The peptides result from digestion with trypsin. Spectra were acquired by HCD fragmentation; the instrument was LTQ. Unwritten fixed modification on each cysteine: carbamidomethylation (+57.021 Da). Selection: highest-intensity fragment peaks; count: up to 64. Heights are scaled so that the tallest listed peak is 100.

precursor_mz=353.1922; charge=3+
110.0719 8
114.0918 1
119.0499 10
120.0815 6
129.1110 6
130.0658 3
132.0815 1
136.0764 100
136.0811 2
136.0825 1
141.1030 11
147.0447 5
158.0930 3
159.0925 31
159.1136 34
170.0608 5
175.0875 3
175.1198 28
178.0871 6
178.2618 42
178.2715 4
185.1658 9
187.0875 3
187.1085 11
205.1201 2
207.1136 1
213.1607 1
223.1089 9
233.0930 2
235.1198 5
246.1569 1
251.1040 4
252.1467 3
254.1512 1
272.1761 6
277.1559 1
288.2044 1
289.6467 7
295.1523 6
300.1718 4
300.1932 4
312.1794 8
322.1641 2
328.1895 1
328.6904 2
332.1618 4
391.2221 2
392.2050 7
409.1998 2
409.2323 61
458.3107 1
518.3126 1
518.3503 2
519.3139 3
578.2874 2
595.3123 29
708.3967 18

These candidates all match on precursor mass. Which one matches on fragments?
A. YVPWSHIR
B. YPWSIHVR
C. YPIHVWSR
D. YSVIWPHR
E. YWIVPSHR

D = YSVIWPHR. Match counts for b and y ions: 2 for A, 1 for B, 1 for C, 7 for D and 2 for E.

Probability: 0.99
What each peak is: 110.0719 imm(H), 136.0764 imm(Y), 158.0930 y1-17, 159.0925 imm(W), 159.1136 int SV-28, 175.1198 y1, 185.1658 int VI-28, 187.1085 int SV, 205.1201 y3^2+, 213.1607 int VI, 223.1089 a2, 233.0930 b2-18, 235.1198 int PH, 251.1040 b2, 272.1761 int IW-28, 289.6467 y4-17^2+, 295.1523 y2-17, 300.1718 int IW, 300.1932 int SVI, 312.1794 y2, 332.1618 b3-18, 391.2221 y3-18, 392.2050 y3-17, 409.2323 y3, 578.2874 y4-17, 595.3123 y4, 708.3967 y5